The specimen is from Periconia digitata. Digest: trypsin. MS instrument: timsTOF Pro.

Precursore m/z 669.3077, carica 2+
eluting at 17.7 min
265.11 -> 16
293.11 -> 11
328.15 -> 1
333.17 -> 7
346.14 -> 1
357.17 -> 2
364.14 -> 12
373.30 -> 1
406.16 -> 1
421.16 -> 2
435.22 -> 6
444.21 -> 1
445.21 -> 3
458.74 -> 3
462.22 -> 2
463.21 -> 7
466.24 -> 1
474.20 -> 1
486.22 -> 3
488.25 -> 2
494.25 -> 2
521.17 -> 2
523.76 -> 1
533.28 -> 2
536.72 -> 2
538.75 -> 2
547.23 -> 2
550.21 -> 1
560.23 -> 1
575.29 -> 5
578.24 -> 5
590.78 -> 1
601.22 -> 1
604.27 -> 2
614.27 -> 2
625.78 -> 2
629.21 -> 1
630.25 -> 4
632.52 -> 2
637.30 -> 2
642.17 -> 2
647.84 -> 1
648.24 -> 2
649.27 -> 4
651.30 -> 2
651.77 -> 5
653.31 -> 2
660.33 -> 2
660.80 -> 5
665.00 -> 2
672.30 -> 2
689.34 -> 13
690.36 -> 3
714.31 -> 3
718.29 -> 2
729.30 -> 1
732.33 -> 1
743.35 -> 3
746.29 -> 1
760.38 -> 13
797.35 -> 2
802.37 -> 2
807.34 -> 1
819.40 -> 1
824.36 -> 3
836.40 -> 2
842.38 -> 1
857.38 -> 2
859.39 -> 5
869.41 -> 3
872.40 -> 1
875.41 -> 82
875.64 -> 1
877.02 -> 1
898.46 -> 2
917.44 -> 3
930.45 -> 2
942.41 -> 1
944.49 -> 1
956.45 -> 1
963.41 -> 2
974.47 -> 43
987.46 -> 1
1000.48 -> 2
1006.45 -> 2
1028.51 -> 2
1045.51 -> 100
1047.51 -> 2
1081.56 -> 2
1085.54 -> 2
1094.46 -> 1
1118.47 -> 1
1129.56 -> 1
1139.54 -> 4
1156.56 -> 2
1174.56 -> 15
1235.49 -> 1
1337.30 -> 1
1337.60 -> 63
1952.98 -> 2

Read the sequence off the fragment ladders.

Given a precursor m/z of 669.3077 and a charge of 2+, the neutral mass equals 1336.601 Da.

Take water plus a proton (19.018) as the start and read the y series from the C-terminus:
y ion 333.17: +314.15 = tentatively Q + W, order unknown
y ion 462.22: +129.05 = E
y ion 575.29: +113.07 = L/I
y ion 689.34: +114.05 = N
y ion 760.38: +71.04 = A
y ion 875.41: +115.03 = D
y ion 974.47: +99.06 = V
y ion 1045.51: +71.04 = A
y ion 1174.56: +129.05 = E
From the final y ion to the whole peptide (MH+): 163.05 = Y

b series, N-terminal residue first, counted from a proton (1.007):
b2 293.11: +292.10 = tentatively E + Y, order unknown
b3 364.14: +71.03 = A
b4 463.21: +99.07 = V
b5 578.24: +115.03 = D
b6 649.27: +71.03 = A

These singly charged ions give only part of the sequence: YEAVDANLE<gap 314.15>. Each L may be isoleucine.

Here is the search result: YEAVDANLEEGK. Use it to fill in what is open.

EGK accounts for the 314.15 gap (calc. 314.159).
Whole peptide: calculated 1336.615 Da, measured 1336.601.

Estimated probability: 0.99
Fragment annotation: 1045.51 -> y10, 875.41 -> y8, 974.47 -> y9, 265.11 -> a2, 1174.56 -> y11, 689.34 -> y6, 760.38 -> y7, 364.14 -> b3, 293.11 -> b2, 463.21 -> b4, 333.17 -> y3, 435.22 -> a4, 578.24 -> b5, 575.29 -> y5, 859.39 -> b8-17, 660.80 -> precursor-17(2+), 649.27 -> b6, 445.21 -> b4-18, 486.22 -> internal-NLEE, 743.35 -> y7-17, 1156.56 -> y11-18, 462.22 -> y4, 746.29 -> b7-17, 956.45 -> y9-18, 560.23 -> b5-18, 444.21 -> y4-18, 346.14 -> b3-18